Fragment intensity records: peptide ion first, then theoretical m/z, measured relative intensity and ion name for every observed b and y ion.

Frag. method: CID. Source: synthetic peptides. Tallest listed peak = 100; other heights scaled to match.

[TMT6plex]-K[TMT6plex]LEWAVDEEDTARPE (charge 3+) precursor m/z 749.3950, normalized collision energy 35
245.113	6	y2
294.218	3	b1 2+
350.760	5	b2 2+
401.214	9	y3
409.188	1	y7 2+
415.281	37	b3 2+
472.251	4	y4
473.709	2	y8 2+
508.321	30	b4 2+
531.223	2	y9 2+
543.839	58	b5 2+
573.299	41	y5
580.757	1	y10 2+
587.428	4	b1
593.373	36	b6 2+
616.276	2	y11 2+
650.887	100	b7 2+
688.326	12	y6
700.512	22	b2
709.315	1	y12 2+
715.408	29	b8 2+
773.836	1	y13 2+
779.930	19	b9 2+
817.369	10	y7
829.555	7	b3
830.378	4	y14 2+
837.443	80	b10 2+
887.967	7	b11 2+
923.485	7	b12 2+
946.411	30	y8
1001.536	17	b13 2+
1015.634	3	b4
1061.438	27	y9
1086.671	4	b5
1160.507	15	y10
1185.740	2	b6
1231.544	9	y11
1417.623	7	y12
1546.666	2	y13

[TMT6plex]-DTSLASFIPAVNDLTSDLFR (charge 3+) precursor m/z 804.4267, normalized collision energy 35
322.187	14	y2
345.197	2	b1
435.271	4	y3
446.245	2	b2
533.277	83	b3
540.770	2	y9 2+
550.298	23	y4
590.304	2	y10 2+
625.822	2	y11 2+
637.330	23	y5
646.361	8	b4
674.349	90	y12 2+
717.398	22	b5
730.891	15	y13 2+
738.378	19	y6
847.941	3	y15 2+
851.462	8	y7
951.498	48	b7
966.489	7	y8
983.518	2	y18 2+
1064.583	100	b8
1080.532	20	y9
1161.635	1	b9
1179.600	5	y10
1232.672	3	b10
1250.638	1	y11
1331.741	6	b11
1347.690	72	y12

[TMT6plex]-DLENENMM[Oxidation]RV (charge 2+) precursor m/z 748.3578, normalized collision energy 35
274.187	1	y2
345.197	20	b1
458.281	7	b2
552.263	2	y4
587.324	24	b3
666.306	100	y5
689.818	15	b9 2+
701.367	8	b4
795.349	2	y6
830.409	30	b5
909.392	13	y7
944.452	13	b6
1038.434	4	y8
1075.493	12	b7
1151.518	11	y9
1222.528	2	b8

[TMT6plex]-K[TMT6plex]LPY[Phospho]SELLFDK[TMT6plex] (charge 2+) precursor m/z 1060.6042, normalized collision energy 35
376.276	49	y1
491.303	10	y2
587.428	97	b1
628.838	2	b6 2+
638.371	20	y3
685.380	3	b7 2+
700.512	100	b2
741.922	6	b8 2+
751.455	12	y4
767.394	2	y10 2+
815.457	2	b9 2+
864.539	15	y5
872.970	12	b10 2+
993.582	6	y6
1040.595	3	b4
1080.614	3	y7
1127.627	2	b5
1256.669	11	b6
1323.644	16	y8
1369.753	8	b7
1420.696	100	y9
1482.837	16	b8
1533.780	45	y10
1629.906	12	b9
1744.933	48	b10

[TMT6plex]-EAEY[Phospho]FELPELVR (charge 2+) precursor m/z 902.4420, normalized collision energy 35
274.187	1	y2
359.213	24	b1
387.271	20	y3
428.250	2	y7 2+
430.250	16	b2
516.314	2	y4
559.292	21	b3
613.367	94	y5
623.299	2	y9 2+
687.821	1	y10 2+
723.339	3	y11 2+
726.451	58	y6
802.322	16	b4
855.493	25	y7
949.391	15	b5
1002.562	15	y8
1078.433	77	b6
1191.517	100	b7
1245.592	21	y9
1288.570	2	b8
1374.634	8	y10
1417.613	14	b9
1445.671	30	y11
1530.697	6	b10
1629.765	15	b11

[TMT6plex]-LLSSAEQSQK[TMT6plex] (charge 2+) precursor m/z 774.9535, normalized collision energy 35
343.254	63	b1
376.276	41	y1
424.737	2	y5 2+
456.338	57	b2
460.256	1	y6 2+
503.772	2	y7 2+
504.334	23	y2
543.370	39	b3
547.288	2	y8 2+
591.366	47	y3
603.830	8	y9 2+
630.402	28	b4
701.440	37	b5
719.425	58	y4
830.482	69	b6
848.468	41	y5
919.505	39	y6
958.541	36	b7
1006.537	66	y7
1045.573	19	b8
1093.569	100	y8
1173.631	21	b9
1206.653	76	y9

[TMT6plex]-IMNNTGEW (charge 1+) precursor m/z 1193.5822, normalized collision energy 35
343.254	4	b1
474.295	9	b2
588.338	12	b3
606.252	2	y5
702.381	19	b4
720.295	1	y6
803.428	21	b5
851.335	2	y7
860.450	15	b6
989.492	100	b7

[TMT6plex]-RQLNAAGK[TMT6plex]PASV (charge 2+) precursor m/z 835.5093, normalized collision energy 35
373.208	3	y4
386.271	7	b1
470.780	2	b7 2+
514.330	4	b2
627.414	7	b3
642.877	1	y11 2+
649.409	100	b8 2+
697.935	4	b9 2+
730.466	6	y5
733.454	31	b10 2+
741.457	7	b4
776.970	36	b11 2+
787.488	32	y6
812.494	10	b5
858.525	6	y7
883.531	8	b6
929.562	5	y8
940.553	7	b7
1043.605	5	y9
1156.689	3	y10
1284.747	7	y11
1297.810	9	b8

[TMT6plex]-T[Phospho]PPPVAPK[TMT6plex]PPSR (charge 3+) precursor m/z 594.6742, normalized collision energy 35
411.184	19	b1
455.787	4	y6 2+
456.257	5	y4
491.306	3	y7 2+
637.893	12	y10 2+
663.883	2	b8 2+
686.419	100	y11 2+
813.514	1	y5
910.567	4	y6
1177.725	2	y9
1274.778	1	y10

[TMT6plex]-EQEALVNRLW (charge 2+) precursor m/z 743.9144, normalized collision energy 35
318.181	3	y2
359.213	15	b1
474.282	3	y3
487.271	11	b2
564.812	2	y9 2+
585.327	100	b8 2+
588.325	17	y4
616.314	29	b3
641.869	48	b9 2+
687.394	35	y5
800.478	49	y6
871.515	36	y7
899.504	29	b6
1000.557	10	y8
1013.547	9	b7
1128.616	22	y9
1169.648	1	b8

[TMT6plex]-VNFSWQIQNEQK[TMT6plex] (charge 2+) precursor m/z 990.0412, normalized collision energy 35
329.239	27	b1
376.276	42	y1
443.282	45	b2
504.334	60	y2
590.350	48	b3
633.377	37	y3
651.854	1	y8 2+
677.382	71	b4
695.370	4	y9 2+
747.420	78	y4
825.925	2	y11 2+
863.461	60	b5
875.478	100	y5
991.520	23	b6
1104.604	94	b7
1116.621	72	y7
1232.662	51	b8
1302.700	63	y8
1346.705	26	b9
1389.732	76	y9
1475.748	59	b10
1536.801	32	y10
1603.807	42	b11
1650.844	81	y11

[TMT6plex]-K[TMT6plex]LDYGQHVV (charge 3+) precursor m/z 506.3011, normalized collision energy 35
217.155	3	y2
354.214	1	y3
408.273	21	b3 2+
518.316	3	b5 2+
582.345	100	b6 2+
650.874	65	b7 2+
702.357	4	y6

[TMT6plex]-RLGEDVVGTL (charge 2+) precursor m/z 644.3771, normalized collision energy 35
233.150	3	y2
290.171	2	y3
386.271	4	b1
389.239	1	y4
400.727	100	b5 2+
450.261	34	b6 2+
488.308	4	y5
499.355	37	b2
528.306	43	b8 2+
556.377	9	b3
578.830	87	b9 2+
603.335	1	y6
685.419	6	b4
789.399	1	y8
800.446	29	b5
899.515	17	b6
902.483	2	y9
998.583	20	b7
1055.605	11	b8
1156.652	2	b9

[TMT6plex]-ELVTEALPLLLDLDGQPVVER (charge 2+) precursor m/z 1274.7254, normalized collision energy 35
359.213	2	b1
472.297	11	b2
571.365	16	b3
599.351	8	y5
672.413	8	b4
784.431	54	y7
801.456	28	b5
872.493	61	b6
899.458	4	y8
985.577	68	b7
1012.542	26	y9
1082.630	2	b8
1127.569	11	y10
1195.714	6	b9
1240.653	11	y11
1308.798	6	b10
1353.737	7	y12
1421.882	5	b11
1466.821	3	y13
1536.909	12	b12
1563.874	100	y14
1649.993	2	b13
1676.958	17	y15
1747.995	16	y16
1765.020	21	b14
1822.041	1	b15
1877.038	5	y17
1950.100	5	b16
1978.086	13	y18